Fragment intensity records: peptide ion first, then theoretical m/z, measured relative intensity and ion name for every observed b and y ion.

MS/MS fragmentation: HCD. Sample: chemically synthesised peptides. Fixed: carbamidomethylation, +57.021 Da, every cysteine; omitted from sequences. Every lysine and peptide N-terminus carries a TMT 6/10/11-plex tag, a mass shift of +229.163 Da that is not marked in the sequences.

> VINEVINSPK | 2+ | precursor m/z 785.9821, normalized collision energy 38
329.239; 100 b1
376.276; 24 y1
442.323; 37 b2
473.328; 99 y2
556.366; 23 b3
560.361; 30 y3
674.403; 32 y4
685.408; 57 b4
784.477; 40 b5
787.488; 21 y5
886.556; 9 y6
897.561; 18 b6
1011.604; 13 b7
1015.599; 4 y7
1098.636; 8 b8
1129.641; 8 y8
1242.725; 7 y9

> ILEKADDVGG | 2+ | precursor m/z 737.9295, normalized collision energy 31
343.254; 13 b1
456.338; 4 b2
507.342; 5 b5++
564.855; 49 b6++
585.381; 5 b3
622.369; 100 b7++
671.903; 25 b8++
700.414; 10 b9++
890.478; 3 y7
1019.521; 2 y8
1132.605; 6 y9

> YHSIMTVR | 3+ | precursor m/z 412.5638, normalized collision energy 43
175.119; 60 y1
265.650; 29 b2++
274.187; 10 y2
309.166; 13 b3++
375.235; 23 y3
393.234; 100 b1
506.276; 43 y4
530.292; 28 b2
531.286; 8 b7++
617.324; 8 b3
619.360; 10 y5
706.392; 6 y6

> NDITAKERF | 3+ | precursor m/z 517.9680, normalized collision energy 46
166.086; 6 y1
226.119; 2 y3++
322.187; 10 y2
344.213; 20 b1
451.230; 2 y3
459.240; 100 b2
547.332; 5 y7++
551.337; 4 b6++
572.324; 17 b3
615.858; 10 b7++
673.372; 15 b4
744.409; 7 b5
808.488; 3 y4
879.525; 5 y5
980.573; 5 y6

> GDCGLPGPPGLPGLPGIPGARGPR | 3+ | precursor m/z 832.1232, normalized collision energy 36
175.119; 3 y1
272.172; 2 y2
287.192; 2 b1
329.193; 4 y3
355.706; 10 y7++
402.219; 11 b2
412.248; 1 y8++
489.286; 28 y10++
545.828; 3 y11++
562.249; 3 b3
619.271; 21 b4
622.865; 41 y13++
679.407; 2 y14++
710.406; 16 y7
732.355; 100 b5
756.444; 3 y16++
804.970; 11 y17++
823.490; 2 y8
829.408; 4 b6
833.481; 3 y18++
880.511; 3 y9
882.007; 36 y19++
886.429; 49 b7
938.549; 2 y20++
967.060; 3 y21++
977.564; 36 y10
983.482; 3 b8
1047.075; 14 y22++
1083.588; 2 b21++
1090.648; 2 y11
1104.589; 2 y23++
1137.556; 13 b10
1147.669; 5 y12
1160.625; 3 b23++
1244.722; 32 y13
1250.640; 20 b11
1357.806; 1 y14
1404.714; 2 b13
1414.828; 1 y15
1511.880; 5 y16
1517.798; 3 b14

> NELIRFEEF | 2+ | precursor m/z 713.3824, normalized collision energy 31
166.086; 14 y1
295.129; 5 y2
344.213; 11 b1
428.266; 38 b5++
473.256; 35 b2
501.800; 10 b6++
566.322; 67 b7++
586.340; 41 b3
630.843; 100 b8++
699.424; 46 b4
727.341; 14 y5
840.425; 11 y6
953.509; 42 y7
1082.552; 23 y8
1131.636; 4 b7

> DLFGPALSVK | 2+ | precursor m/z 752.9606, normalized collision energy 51
345.197; 100 b1
376.276; 13 y1
458.281; 20 b2
475.344; 3 y2
562.376; 4 y3
605.350; 7 b3
662.371; 8 b4
675.460; 1 y4
759.424; 2 b5
830.461; 2 b6